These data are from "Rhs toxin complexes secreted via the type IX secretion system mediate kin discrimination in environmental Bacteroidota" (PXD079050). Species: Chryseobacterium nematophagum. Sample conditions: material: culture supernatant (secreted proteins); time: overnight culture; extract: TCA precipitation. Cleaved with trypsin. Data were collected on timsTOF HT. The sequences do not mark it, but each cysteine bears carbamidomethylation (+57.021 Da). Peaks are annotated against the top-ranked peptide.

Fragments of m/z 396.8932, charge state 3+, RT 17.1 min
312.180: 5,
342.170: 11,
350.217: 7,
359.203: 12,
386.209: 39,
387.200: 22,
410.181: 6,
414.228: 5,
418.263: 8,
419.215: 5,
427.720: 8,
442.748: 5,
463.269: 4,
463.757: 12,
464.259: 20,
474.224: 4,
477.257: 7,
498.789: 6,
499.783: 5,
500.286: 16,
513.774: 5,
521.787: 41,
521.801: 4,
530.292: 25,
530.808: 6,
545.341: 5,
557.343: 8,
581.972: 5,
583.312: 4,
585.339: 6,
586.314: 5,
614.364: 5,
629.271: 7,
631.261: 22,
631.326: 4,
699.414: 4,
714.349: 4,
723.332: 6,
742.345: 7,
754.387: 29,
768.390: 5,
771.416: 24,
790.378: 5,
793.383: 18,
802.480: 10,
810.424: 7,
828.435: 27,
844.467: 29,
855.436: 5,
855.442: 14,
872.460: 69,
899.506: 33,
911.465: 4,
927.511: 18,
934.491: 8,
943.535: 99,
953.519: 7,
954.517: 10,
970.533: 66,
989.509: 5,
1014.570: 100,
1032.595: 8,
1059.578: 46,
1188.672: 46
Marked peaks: y4 at 418.26, y7 +IRD at 802.48, b3 +RTE at 387.20, b4 +I at 500.29, b6 +RD at 771.42, b6(2+) at 386.21, b7 +T at 872.46, b9(2+) +VA at 521.79, y9-H2O at 1014.57, b6-NH3 at 754.39, b7-NH3 at 855.44, b8-H2O at 953.52, b8-H2O(2+) at 477.26, a3 at 359.20, a7 at 844.47, precursor at 1188.67
Match: RTEIRDTVAK
Certainty: near certain, 98%
Competing matches: -
Modifications: none
Monoisotopic mass: 1187.6622 Da
Error: -3.7 ppm
Bonds covered: 5 of 9